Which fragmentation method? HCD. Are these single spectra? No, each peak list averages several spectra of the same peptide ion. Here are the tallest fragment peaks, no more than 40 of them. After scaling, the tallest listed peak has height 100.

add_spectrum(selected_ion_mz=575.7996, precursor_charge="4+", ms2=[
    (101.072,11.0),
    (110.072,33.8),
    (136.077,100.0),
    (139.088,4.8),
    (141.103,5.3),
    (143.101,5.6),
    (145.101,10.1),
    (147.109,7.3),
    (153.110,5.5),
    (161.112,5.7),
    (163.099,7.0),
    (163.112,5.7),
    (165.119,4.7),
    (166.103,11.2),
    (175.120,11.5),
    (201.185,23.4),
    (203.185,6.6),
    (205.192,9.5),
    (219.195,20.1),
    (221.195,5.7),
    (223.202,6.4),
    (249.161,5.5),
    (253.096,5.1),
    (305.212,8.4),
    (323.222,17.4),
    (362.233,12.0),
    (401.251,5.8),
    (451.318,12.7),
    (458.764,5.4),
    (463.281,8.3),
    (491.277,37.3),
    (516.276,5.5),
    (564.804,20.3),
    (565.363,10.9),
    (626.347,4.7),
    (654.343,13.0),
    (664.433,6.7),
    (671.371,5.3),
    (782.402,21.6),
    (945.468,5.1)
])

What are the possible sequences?
1. (+304.21)-GEYQYLNPN(+0.98)DHVNK(+304.21): 98%

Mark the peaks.
- 101.072: immonium Q
- 110.072: immonium H
- 136.077: immonium Y
- 253.096: internal DH
- 305.212: whole tag
- 362.233: b1
- 401.251: y4(2+)
- 451.318: y1
- 458.764: y5(2+)
- 463.281: a2
- 491.277: b2
- 516.276: y6(2+)
- 564.804: y7(2+)
- 565.363: y2
- 626.347: a3
- 654.343: b3
- 664.433: y3
- 782.402: b4
- 945.468: b5

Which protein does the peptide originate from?
Aspartate ammonia-lyase (aspA, P0AC38), residues 127 to 140.